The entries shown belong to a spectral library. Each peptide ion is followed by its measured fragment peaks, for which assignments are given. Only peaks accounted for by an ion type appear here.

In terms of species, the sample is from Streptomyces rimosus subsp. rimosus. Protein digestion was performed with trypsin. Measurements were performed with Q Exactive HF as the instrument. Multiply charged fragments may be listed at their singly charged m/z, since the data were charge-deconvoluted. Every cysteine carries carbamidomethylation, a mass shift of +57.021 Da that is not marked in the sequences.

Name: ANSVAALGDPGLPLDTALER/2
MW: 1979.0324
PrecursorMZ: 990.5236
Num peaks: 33
175.119 14 y1
186.088 3 b2
187.107 2 internal SV
211.143 2 internal LP
242.150 2 internal VAA
255.109 6 b3-H2O
256.165 2 internal AAL
258.145 3 internal SVA
268.165 2 internal PGL
273.120 5 b3
286.139 3 internal LGD
329.183 2 internal SVAA
354.178 5 b4-H2O
355.159 3 b4-NH3
372.187 2 b4
425.217 5 b5-H2O
426.200 4 b5-NH3
443.219 4 b5
496.250 3 b6-H2O
497.236 6 b6-NH3
514.265 3 b6
582.321 2 y11-H2O++
589.329 15 y5
610.325 4 b7-NH3
704.359 2 y6
914.497 27 y8
1084.594 3 y10
1181.656 100 y11
1296.682 5 y12
1353.705 32 y13
1466.785 12 y14
1537.819 8 y15
1608.858 8 y16
Probability: 99%

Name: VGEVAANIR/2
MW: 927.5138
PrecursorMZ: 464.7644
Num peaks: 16
72.082 100 imm V
84.046 10 imm E-H2O
86.097 60 imm L/I
87.056 13 imm N
102.056 20 imm E
112.088 15 imm R-NH3
129.103 32 a2
157.098 19 b2
158.093 16 y1-NH3
175.120 100 y1
286.140 21 b3
288.204 16 y2
473.285 13 y4
544.323 41 y5
643.393 23 y6
829.461 30 y8
Probability: 99%

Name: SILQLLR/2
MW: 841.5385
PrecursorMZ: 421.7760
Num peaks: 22
60.045 4 a1
84.045 4 imm Q-NH3
86.097 94 imm L/I
101.072 4 imm Q
112.087 3 imm R-NH3
158.093 3 y1-NH3
173.129 100 a2
175.120 25 y1
183.113 2 b2-H2O
199.181 4 internal IL-CO
201.124 26 b2
227.176 2 internal IL
242.151 10 internal LQ
271.176 4 y2-NH3
288.204 4 y2
355.234 4 internal ILQ
384.263 3 y3-NH3
401.288 16 y3
511.335 2 y4-H2O
512.324 5 y4-NH3
529.348 25 y4
642.432 59 y5
Probability: 99%

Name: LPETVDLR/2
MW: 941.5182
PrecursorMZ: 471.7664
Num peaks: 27
70.066 94 imm P
72.082 33 imm V
74.061 6 imm T
84.045 7 imm E-H2O
86.097 100 imm L/I
102.056 7 imm E
112.088 5 imm R-NH3
158.093 6 y1-NH3
173.129 6 internal TV-CO
175.120 35 y1
183.113 3 internal TV-H2O
183.150 11 a2
199.108 16 internal PE-CO
201.124 18 internal TV
211.145 6 b2
227.103 17 internal PE
288.204 55 y2
328.152 5 internal PET
340.188 4 b3
403.233 3 y3
502.302 4 y4
542.247 8 internal PETVD
603.348 29 y5
714.380 5 y6-H2O
732.391 27 y6
811.434 10 y7-H2O
829.444 44 y7
Probability: 99%